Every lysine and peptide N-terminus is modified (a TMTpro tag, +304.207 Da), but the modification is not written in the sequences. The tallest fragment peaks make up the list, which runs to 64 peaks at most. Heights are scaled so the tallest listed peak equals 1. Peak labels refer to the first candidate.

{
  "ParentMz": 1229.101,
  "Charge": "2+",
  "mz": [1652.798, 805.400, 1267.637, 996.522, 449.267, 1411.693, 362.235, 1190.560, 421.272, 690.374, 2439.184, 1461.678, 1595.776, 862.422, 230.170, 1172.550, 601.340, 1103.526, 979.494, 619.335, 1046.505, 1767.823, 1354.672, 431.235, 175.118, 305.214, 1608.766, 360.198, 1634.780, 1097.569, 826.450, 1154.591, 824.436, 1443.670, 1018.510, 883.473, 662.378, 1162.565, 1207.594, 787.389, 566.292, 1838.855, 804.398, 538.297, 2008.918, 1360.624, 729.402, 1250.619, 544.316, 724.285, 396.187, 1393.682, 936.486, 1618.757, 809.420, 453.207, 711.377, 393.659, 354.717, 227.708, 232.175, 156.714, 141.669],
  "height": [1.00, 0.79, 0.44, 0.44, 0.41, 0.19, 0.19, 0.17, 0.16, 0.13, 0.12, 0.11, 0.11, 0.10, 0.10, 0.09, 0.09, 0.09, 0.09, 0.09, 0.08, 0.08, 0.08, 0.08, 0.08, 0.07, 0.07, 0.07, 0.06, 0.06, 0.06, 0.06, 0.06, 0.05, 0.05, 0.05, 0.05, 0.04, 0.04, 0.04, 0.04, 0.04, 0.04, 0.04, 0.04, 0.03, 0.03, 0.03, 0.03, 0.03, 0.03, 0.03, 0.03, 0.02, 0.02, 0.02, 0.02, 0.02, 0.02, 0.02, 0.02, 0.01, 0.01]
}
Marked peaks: y18 1652.798 | b6 805.400 | y13 1267.637 | y10 996.522 | b2 449.267 | y15 1411.693 | b1 362.235 | b11 1190.560 | a2 421.272 | b5 690.374 | b14 1461.678 | y17 1595.776 | b7 862.422 | b11-H2O 1172.550 | y6 601.340 | b10 1103.526 | y10-NH3 979.494 | b4 619.335 | b9 1046.505 | y19 1767.823 | y14 1354.672 | y4 431.235 | y1 175.118 | intact tag 305.214 | y3 360.198 | y18-H2O 1634.780 | y11 1097.569 | y8 826.450 | y12 1154.591 | b14-H2O 1443.670 | a9 1018.510 | y9 883.473 | a5 662.378 | a11 1162.565 | b6-H2O 787.389 | internal-P(ox)GPQGI 566.292 | y20 1838.855 | y22 2008.918 | b13 1360.624 | y7 729.402 | y13-NH3 1250.619 | y5 544.316 | internal-P(ox)GPQ 396.187 | y15-H2O 1393.682 | y8-NH3 809.420 | internal-P(ox)GPQG 453.207
Peptide call: GSP(ox)GADGP(ox)AGSP(ox)GTP(ox)GPQGIAGQR
Probability correct: 0.75
Other candidates: none in contention

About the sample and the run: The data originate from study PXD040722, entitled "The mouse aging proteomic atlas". In terms of species, the sample is from Mus musculus. Digestion enzyme: trypsin. Instrument: Orbitrap Fusion Lumos.